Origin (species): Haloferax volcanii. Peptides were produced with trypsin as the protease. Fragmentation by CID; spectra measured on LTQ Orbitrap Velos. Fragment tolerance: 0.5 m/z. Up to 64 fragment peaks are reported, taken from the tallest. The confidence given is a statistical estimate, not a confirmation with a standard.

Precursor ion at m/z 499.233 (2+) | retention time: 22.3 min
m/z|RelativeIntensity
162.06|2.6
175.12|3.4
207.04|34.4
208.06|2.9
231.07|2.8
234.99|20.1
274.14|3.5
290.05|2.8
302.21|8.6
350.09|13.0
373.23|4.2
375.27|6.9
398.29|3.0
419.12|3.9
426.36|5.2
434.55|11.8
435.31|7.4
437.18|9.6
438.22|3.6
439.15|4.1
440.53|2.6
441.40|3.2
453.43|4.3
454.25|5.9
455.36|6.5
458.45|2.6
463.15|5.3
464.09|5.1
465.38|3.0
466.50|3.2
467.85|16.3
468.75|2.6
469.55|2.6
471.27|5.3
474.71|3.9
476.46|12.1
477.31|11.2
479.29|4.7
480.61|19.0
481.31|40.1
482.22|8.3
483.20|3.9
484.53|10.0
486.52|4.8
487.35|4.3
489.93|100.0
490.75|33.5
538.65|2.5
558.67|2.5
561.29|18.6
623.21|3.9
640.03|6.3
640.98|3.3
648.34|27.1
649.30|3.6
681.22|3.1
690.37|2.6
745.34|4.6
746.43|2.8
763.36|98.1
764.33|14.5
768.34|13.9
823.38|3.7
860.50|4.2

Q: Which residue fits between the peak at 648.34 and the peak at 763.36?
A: A difference of 115.02 is observed; it matches aspartate (D), residue mass 115.03.

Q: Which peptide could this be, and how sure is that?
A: SFDSGETVR (99%)

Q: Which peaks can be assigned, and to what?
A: {"y1": 175.12, "a2": 207.04, "b2": 234.99, "y2": 274.14, "b3": 350.09, "y3": 375.27, "b4-H2O": 419.12, "b4": 437.18, "b4 isotope": 438.22, "precursor-H2O²⁺": 489.93, "y5": 561.29, "b6": 623.21, "y6": 648.34, "y6 isotope": 649.30, "y7-H2O": 745.34, "y7": 763.36, "y7 isotope": 764.33, "b8": 823.38}

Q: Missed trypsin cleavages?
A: Count: 0.

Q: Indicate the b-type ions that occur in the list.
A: b2, b3, b4, b6 and b8.